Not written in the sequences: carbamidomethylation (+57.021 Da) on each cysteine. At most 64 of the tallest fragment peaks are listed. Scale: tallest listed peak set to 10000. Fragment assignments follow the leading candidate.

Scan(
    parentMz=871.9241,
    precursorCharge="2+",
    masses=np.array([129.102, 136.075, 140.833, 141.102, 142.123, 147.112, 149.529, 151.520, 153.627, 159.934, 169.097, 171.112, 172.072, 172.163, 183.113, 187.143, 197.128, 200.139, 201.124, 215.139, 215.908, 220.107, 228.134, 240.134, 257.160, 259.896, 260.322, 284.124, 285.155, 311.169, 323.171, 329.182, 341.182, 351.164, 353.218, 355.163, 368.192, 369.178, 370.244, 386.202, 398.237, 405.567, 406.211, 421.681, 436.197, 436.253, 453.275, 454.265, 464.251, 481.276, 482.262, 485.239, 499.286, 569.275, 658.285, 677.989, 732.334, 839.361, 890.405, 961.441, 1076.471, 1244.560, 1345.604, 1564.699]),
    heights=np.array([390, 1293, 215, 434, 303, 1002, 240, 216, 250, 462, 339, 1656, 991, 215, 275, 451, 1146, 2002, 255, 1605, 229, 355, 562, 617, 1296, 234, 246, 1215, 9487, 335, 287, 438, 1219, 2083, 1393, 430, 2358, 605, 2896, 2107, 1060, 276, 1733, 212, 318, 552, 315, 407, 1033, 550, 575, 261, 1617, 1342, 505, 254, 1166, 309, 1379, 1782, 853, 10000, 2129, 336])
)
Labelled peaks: 147.112: y1 +K; 406.211: y3 +CV; 569.275: y4 +Y; 732.334: y5 +Y; 890.405: y7 +GT; 961.441: y8 +A; 1076.471: y9 +D; 1244.560: y11 +PA; 1345.604: y12 +T; 171.112: b2 +IG; 285.155: b3 +N; 398.237: b4 +I; 499.286: b5 +T; 129.102: y1-H2O; 481.276: b5-H2O; 482.262: b5-NH3; 257.160: a3; 370.244: a4; 141.102: int. PA-CO; 169.097: int. PA; 172.072: int. GN; 187.143: int. IT-CO; 197.128: int. IT-H2O; 200.139: int. NI-CO; 215.139: int. IT; 228.134: int. NI; 284.124: int. PAD; 311.169: int. NIT-H2O; 329.182: int. NIT; 355.163: int. PADA; 386.202: int. GNIT; 136.075: imm(Y)
Plausible peptides: {"IGNITPADAGTYYCVK": "confident, 99%"}
Molecular formula: C77H119N19O25S; Intensity explained: 76%; Backbone bonds with an ion: 11 of 15; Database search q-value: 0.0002; Source protein: Tyrosine-protein phosphatase non-receptor type substrate 1 (SIRPA, P78324); Taxon: Homo sapiens; Measured neutral mass: 1741.834 Da; Stretches of unproven order: I1-G2, P6-A7, G10-T11, C14-V15

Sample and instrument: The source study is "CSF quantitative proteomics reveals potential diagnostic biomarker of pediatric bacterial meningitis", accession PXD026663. The sample originates from Homo sapiens. Label-free proteomics of cerebrospinal fluid from children with bacterial meningitis, viral meningitis and non-infected hospital controls. The aim is to find proteins that distinguish bacterial meningitis from the other groups as diagnostic biomarkers. Conditions of this sample: material: cerebrospinal fluid. Protease for the digest: trypsin. Instrument of acquisition: Q Exactive. Multiply charged fragments may be listed at their singly charged m/z, since the data were charge-deconvoluted.